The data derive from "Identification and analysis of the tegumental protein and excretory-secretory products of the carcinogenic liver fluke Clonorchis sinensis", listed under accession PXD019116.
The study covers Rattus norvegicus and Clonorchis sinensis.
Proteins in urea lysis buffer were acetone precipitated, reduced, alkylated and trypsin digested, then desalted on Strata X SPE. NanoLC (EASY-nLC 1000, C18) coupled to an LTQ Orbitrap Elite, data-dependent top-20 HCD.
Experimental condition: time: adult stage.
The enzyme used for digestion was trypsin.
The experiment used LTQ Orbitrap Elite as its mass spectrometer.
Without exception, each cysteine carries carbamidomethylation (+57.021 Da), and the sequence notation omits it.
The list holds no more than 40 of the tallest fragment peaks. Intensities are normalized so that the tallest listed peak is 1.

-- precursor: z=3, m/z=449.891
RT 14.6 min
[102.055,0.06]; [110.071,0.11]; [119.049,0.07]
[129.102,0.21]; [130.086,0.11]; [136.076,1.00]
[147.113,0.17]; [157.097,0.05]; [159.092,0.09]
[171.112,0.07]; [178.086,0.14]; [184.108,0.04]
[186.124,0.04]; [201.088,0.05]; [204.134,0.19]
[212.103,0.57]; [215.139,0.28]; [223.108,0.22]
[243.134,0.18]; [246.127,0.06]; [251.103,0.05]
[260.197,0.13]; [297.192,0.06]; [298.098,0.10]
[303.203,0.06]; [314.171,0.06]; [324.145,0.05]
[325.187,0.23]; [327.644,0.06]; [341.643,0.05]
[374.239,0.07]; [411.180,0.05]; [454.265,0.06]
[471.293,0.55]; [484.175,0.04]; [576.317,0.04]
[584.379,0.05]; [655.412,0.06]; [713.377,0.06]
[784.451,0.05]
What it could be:
#1 YSPTWHCIVGK: 0.99
Modifications: only the fixed ones; Theoretical neutral mass: 1346.6441 Da; Share of listed intensity explained: 44%; Backbone bonds with an ion: 6 of 10; Neutral mass: 1346.651 Da
Fragment ions: 147.113 is y1 | 204.134 is y2 | 303.203 is y3 | 576.317 is y5 | 713.377 is y6 | 251.103 is b2 | 129.102 is y1-H2O | 130.086 is y1-NH3 | 186.124 is y2-H2O | 223.108 is a2 | 411.180 is int HCI | 484.175 is int WHC | 110.071 is Imm-H | 136.076 is Imm-Y | 159.092 is Imm-W